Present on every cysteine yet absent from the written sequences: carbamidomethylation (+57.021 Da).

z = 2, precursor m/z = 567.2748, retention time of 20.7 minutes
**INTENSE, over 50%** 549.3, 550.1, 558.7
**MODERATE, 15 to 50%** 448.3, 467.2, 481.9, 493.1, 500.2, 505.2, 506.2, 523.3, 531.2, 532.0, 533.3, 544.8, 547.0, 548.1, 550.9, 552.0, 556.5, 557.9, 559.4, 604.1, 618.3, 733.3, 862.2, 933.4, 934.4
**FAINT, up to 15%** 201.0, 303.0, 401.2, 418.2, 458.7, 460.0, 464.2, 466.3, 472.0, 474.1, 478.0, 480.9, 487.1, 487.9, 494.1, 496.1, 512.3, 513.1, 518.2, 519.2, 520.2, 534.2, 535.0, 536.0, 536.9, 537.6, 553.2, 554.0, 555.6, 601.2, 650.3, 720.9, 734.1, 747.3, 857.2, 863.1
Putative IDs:
* VTAEEADGSVR, 0.99
Modified residues: none | Chemical formula: C45H76N14O20 | Calculated mass: 1132.5360 Da | Precursor error: -0.9 ppm | Explained intensity: 24% | Bond coverage: 6 of 10 | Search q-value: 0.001
Fragment annotation: y4 418.2, y5 +D 533.3, y6 +A 604.1, y7 +E 733.3, y8 +E 862.2, y9 +A 933.4, y9++ 467.2, b2 +VT 201.0, b4 +AE 401.2, b6 +EA 601.2, p-H2O++ 558.7, y8 M+1 863.1, y9 M+1 934.4

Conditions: Untargeted LC-MS runs of samples labelled Opuntia (prickly pear cactus), in two groups coded E and EndoR that were acquired on different occasions. Digestion protease: trypsin. MS/MS fragmentation: CID. Fragment tolerance: 0.5 m/z.